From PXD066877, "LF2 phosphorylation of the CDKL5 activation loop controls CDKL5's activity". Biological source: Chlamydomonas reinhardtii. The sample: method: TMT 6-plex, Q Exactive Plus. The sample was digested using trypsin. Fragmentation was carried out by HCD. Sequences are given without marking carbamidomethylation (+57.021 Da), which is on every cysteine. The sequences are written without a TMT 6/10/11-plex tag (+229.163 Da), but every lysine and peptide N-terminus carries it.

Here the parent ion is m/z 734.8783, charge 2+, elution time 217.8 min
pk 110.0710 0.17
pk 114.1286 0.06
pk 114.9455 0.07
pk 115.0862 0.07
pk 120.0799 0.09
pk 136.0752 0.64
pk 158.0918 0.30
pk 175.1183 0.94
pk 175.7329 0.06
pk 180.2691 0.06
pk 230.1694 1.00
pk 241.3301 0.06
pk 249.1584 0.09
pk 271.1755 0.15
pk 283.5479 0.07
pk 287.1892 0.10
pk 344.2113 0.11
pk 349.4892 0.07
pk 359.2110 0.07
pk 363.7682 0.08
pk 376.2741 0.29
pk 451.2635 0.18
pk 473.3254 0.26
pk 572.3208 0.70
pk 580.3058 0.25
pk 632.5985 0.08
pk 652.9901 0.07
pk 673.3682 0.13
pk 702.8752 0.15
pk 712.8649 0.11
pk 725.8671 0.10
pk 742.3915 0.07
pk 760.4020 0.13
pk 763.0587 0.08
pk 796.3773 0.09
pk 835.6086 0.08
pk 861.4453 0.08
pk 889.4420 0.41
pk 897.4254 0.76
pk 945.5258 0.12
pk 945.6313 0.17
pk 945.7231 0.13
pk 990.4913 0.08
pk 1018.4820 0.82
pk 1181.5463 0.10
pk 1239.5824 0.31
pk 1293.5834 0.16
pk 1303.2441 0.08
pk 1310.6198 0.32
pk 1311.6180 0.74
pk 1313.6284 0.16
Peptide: GGIDTSEEYIR
Confidence in the match: 99%
Molecular formula: C60[13C]4H102N15[15N]O23
Calculated mass: 1467.7408 Da
Share of listed intensity explained: 62%
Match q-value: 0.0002
Organism: Chlamydomonas reinhardtii
Precursor neutral mass: 1467.742 Da
Order taken from the database: I3-D4
Explained peaks:
- y1, 175.1183
- y3, 451.2635
- y4, 580.3058
- y6, 796.3773
- y7, 897.4254
- b1, 287.1892
- b2, 344.2113
- b4, 572.3208
- b5, 673.3682
- b6, 760.4020
- b7, 889.4420
- b8, 1018.4820
- b9, 1181.5463
- y1-NH3, 158.0918
- y2-NH3, 271.1755
- b6-H2O, 742.3915
- a7, 861.4453
- a8, 990.4913
- precursor-H2O++, 725.8671
- immonium Y, 136.0752
- whole tag, 230.1694